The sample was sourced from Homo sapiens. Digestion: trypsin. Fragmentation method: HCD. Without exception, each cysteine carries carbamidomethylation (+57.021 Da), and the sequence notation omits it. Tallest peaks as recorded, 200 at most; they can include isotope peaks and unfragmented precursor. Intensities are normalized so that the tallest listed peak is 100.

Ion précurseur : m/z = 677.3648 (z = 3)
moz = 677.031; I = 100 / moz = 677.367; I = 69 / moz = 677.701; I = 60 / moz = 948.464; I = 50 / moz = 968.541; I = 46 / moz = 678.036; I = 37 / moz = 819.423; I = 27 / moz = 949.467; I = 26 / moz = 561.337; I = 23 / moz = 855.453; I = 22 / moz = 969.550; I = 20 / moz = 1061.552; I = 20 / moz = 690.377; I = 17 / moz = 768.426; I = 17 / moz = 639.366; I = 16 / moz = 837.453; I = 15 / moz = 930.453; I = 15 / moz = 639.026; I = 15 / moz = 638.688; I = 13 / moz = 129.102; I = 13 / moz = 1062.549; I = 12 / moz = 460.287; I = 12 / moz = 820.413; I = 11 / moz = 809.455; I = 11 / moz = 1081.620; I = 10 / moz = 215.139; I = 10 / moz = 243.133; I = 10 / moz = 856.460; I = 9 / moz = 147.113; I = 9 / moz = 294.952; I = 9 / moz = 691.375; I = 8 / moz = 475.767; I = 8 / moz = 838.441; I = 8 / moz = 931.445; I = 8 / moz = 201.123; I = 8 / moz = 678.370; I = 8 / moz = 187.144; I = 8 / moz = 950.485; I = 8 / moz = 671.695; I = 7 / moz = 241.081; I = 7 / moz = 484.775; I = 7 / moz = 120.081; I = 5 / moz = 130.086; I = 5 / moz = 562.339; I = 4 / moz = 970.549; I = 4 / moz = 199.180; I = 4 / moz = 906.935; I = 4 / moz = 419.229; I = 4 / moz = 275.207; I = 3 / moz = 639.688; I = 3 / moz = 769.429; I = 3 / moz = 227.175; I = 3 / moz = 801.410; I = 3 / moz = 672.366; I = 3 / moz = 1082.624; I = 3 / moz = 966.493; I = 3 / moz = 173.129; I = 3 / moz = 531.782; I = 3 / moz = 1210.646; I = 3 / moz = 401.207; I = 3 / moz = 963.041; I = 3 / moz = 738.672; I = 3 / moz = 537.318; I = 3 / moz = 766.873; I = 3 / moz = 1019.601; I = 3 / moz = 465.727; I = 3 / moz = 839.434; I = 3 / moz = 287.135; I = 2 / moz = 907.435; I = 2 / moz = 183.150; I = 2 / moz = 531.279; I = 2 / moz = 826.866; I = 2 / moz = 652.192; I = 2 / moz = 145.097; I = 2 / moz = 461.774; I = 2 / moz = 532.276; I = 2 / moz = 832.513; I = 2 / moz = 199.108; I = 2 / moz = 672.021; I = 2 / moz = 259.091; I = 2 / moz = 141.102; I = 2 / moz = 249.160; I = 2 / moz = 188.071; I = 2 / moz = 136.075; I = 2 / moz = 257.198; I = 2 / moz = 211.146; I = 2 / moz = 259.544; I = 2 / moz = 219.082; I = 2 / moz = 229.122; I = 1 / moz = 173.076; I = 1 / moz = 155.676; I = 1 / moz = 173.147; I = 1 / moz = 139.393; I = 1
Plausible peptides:
#1 (ac)-DLKGALESLIEEETGQKK: 0.85
Mods: acetylation on the N-terminus; Theoretical neutral mass: 2029.0579 Da; Precursor error: +7.2 ppm; Matched intensity: 34%; Bonds covered: 8 of 17; Source protein: Progonadoliberin-1 (GNRH1, P01148); Location: 74-91; Neutral mass: 2029.073 Da; Order not shown by the fragments: D1-L9, G15-Q16
What each peak is: y1-H2O (129.102), y1-NH3 (130.086), y1 (147.113), int. SL-CO (173.129), int. LI-CO (199.180), int. SL (201.123), int. LI (227.175), int. EE-H2O (241.081), a2 (243.133), y2-H2O (257.198), int. EE (259.091), y2 (275.207), int. TGQ (287.135), y7-H2O^2 (401.207), y4 (460.287), y8-H2O^2 (465.727), y9^2 (531.279), y9^2 M+1 (531.782), y5 (561.337), y5 M+1 (562.339), y6-H2O (672.366), y6 (690.377), y6 M+1 (691.375), y7-H2O (801.410), y7 (819.423), b8-H2O (838.441), y8-H2O (930.453), y8-NH3 (931.445), y8 (948.464), y8 M+1 (949.467), y9 (1061.552), y9 M+1 (1062.549)